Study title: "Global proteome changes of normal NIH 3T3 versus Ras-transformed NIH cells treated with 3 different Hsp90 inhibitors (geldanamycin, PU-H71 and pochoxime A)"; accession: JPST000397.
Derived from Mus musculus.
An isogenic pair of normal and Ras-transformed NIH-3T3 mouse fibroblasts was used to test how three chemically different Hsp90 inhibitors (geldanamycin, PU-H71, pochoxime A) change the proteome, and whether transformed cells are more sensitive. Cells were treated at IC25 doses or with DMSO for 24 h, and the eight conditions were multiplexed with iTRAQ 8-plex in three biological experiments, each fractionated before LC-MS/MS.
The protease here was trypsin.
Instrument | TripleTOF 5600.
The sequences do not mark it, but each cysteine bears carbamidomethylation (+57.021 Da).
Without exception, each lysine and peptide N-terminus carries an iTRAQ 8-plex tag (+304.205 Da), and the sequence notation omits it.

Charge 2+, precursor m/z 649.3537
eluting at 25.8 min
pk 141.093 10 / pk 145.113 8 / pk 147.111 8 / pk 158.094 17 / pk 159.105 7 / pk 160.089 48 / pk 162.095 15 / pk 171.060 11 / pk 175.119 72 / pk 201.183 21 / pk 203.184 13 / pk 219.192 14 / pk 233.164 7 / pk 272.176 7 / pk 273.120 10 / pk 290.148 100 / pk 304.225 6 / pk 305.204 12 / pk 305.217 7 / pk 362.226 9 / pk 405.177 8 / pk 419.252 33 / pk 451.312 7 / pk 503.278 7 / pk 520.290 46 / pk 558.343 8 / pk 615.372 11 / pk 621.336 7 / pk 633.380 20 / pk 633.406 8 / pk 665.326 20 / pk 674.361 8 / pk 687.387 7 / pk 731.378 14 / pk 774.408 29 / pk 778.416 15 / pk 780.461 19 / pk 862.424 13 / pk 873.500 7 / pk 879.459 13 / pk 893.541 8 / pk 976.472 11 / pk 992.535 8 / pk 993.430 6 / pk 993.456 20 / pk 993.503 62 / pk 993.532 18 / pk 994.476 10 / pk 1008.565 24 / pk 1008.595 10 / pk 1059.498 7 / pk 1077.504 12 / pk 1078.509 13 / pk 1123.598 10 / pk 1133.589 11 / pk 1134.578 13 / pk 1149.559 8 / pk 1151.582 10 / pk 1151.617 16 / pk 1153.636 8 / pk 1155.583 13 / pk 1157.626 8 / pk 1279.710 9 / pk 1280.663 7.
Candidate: NTLFIDDR
P(correct): 0.99
Mods: only the fixed ones
Chemical formula: C50[13C]7H92N15[15N]O18
Calculated mass: 1296.6981 Da
Error: -4.0 ppm
Share of listed intensity explained: 39%
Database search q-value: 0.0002
Organism: Mus musculus
Fragment annotation: 158.094 [y1-NH3+]; 175.119 [y1+]; 273.120 [y2-NH3+]; 290.148 [y2+]; 405.177 [y3+]; 419.252 [b1+]; 503.278 [b2-NH3+]; 615.372 [b3-H2O+]; 633.380 [b3+]; 665.326 [y5+]; 778.416 [y6+]; 780.461 [b4+]; 862.424 [y7-NH3+]; 879.459 [y7+]; 893.541 [b5+]; 1008.565 [b6+]; 1123.598 [b7+]